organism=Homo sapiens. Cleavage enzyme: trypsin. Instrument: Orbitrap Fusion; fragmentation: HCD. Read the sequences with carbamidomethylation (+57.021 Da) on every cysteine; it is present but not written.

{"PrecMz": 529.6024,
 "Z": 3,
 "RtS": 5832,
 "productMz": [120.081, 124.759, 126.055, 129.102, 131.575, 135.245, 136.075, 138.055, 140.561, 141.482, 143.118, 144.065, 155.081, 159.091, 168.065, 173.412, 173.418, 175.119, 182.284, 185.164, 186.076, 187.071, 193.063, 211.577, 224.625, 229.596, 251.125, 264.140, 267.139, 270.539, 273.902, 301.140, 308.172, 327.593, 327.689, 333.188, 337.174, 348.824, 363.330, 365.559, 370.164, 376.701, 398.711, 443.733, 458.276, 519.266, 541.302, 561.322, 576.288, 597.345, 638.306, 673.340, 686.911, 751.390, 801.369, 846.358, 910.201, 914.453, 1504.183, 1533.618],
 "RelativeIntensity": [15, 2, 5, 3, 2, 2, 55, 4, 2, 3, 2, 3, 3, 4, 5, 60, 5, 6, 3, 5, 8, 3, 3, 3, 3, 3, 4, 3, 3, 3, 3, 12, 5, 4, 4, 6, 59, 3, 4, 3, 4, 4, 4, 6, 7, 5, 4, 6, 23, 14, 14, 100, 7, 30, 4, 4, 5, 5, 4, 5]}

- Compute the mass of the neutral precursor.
  Neutral mass: 1585.785 Da; formula: (m/z − 1.00728) × 3.

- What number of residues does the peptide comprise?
  13 residues in total.

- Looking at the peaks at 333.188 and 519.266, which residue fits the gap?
  Subtraction gives 186.078, which matches the residue mass of tryptophan (W) (186.079).

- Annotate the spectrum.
  175.119	y1+
333.188	y3+
519.266	y4+
576.288	y5+
673.340	y6+
337.174	y6++
638.306	b5+
751.390	b6+
914.453	b7+
155.081	PG internal
136.075	Y immonium
159.091	W immonium

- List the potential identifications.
  QLHMQLYPGWSAR (0.98)

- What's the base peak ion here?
  m/z 673.340 is labelled y6+, which refers to the last 6 residues (PGWSAR), charge 1+.

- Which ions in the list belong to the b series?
  b5, b6 and b7.

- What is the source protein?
  Lymphoid enhancer-binding factor 1 (LEF1, Q9UJU2), residues 357 to 369 (shared; other genes: 2).